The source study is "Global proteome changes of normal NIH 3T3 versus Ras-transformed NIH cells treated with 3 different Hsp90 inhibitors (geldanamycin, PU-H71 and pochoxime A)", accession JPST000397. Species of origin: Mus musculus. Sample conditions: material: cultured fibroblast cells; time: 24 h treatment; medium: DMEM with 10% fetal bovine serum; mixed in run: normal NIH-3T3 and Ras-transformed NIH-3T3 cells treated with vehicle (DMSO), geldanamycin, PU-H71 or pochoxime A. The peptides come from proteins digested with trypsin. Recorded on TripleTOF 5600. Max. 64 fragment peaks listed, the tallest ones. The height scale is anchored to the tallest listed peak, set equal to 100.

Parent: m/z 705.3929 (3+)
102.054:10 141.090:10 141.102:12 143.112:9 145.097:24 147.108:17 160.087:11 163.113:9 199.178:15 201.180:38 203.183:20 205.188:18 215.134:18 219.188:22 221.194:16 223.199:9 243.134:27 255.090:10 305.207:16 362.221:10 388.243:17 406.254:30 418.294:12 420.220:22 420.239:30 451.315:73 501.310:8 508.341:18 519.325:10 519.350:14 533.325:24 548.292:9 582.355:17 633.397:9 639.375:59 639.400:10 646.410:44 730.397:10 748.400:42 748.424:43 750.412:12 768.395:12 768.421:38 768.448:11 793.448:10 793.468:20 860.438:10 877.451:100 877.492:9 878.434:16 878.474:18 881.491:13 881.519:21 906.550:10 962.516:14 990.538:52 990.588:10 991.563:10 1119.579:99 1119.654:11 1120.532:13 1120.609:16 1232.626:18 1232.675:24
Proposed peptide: [+304.2054]-TLNDELEIIEGMK[+304.2054] picked at isotope +1 (confidence 0.90); alternatively [+304.2054]-DIIFLLDGSDNVGK[+304.2054] (confidence 0.05)
Molecular formula: C78[13C]14H157N21[15N]2O30S | Residues the ladder does not order: none
Matched peaks (first sequence): b5 at 877.45 | b7 at 1119.58 | y1 at 451.32 | y3 at 639.38 | b6 at 990.54 | b4 at 748.42 | y4 at 768.42 | b1 at 406.25 | internal EL at 243.13 | b8 at 1232.68 | y5 at 881.52 | y2 at 582.36 | b2 at 519.35 | y4-H2O at 750.41 | imm(E) at 102.05 | b4-H2O at 730.40 | b5-NH3 at 860.44 | b3 at 633.40